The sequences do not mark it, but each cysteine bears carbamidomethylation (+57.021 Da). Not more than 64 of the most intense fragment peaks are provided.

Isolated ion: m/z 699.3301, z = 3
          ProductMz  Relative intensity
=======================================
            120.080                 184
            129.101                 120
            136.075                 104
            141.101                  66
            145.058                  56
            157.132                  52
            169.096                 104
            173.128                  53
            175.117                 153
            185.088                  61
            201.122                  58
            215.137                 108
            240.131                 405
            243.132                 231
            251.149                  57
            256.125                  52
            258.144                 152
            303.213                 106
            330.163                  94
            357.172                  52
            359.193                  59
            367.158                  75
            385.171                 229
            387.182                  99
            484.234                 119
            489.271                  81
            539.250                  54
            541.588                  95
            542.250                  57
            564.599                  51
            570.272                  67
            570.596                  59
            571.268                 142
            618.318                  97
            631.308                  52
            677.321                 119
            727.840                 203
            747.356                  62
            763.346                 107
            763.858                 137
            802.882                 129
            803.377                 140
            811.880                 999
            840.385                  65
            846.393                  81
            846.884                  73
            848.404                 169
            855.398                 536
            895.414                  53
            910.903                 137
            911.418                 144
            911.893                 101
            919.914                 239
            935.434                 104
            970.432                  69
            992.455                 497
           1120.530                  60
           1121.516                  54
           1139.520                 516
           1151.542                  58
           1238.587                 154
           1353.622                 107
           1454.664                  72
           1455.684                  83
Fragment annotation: y1 +R at 175.117, y2 +K at 303.213, y4 +GE at 489.271, y5 +E at 618.318, y6 +E at 747.356, y7 +T at 848.404, y8 +S at 935.434, y9 +G at 992.455, y10 +F at 1139.520, y10(2+) at 570.272, y11 +V at 1238.587, y12 +D at 1353.622, y12(2+) at 677.321, y13 +T at 1454.664, y13(2+) at 727.840, y14(2+) +A at 763.346, y15(2+) +P at 811.880, y16(2+) +S at 855.398, y17(2+) +E at 919.914, b2 +GS at 145.058, b3 +L at 258.144, b4 +E at 387.182, b6 +SP at 571.268, y10-H2O at 1121.516, y15-H2O(2+) at 802.882, y15-NH3(2+) at 803.377, y16-H2O(2+) at 846.393, y16-NH3(2+) at 846.884, y17-H2O(2+) at 910.903, y17-NH3(2+) at 911.418, b3-H2O at 240.131, internal-PA-CO at 141.101, internal-PA at 169.096, internal-SL-CO at 173.128, internal-SL at 201.122, internal-LE-CO at 215.137, internal-LE at 243.132, internal-SPA at 256.125, internal-SLE at 330.163, internal-SPAT at 357.172, internal-ESPA at 385.171, internal-PATDV at 484.234, internal-PATDVF at 631.308, imm F at 120.080
Best candidate: GSLESPATDVFGSTEEGEKR 99%
Modified residues: none
Chemical formula: C87H138N24O36
Precursor error: -1.0 ppm
Matched intensity: 83%
Bond coverage: 17 of 19
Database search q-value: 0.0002
Protein match: 26S proteasome non-ATPase regulatory subunit 12 (PSMD12, O00232)
Location: 331-350
Observed mass: 2094.968 Da
Residues whose order the peaks leave open: G1-S2, G17-E18

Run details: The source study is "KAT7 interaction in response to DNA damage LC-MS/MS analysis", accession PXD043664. The sample comes from Homo sapiens. Recorded for this sample: strain: HCT116; material: cells, KAT7 immunoprecipitate; extract: anti-KAT7 immunoprecipitation. Protease for the digest: trypsin. Data were collected with HCD fragmentation on Orbitrap Exploris 480.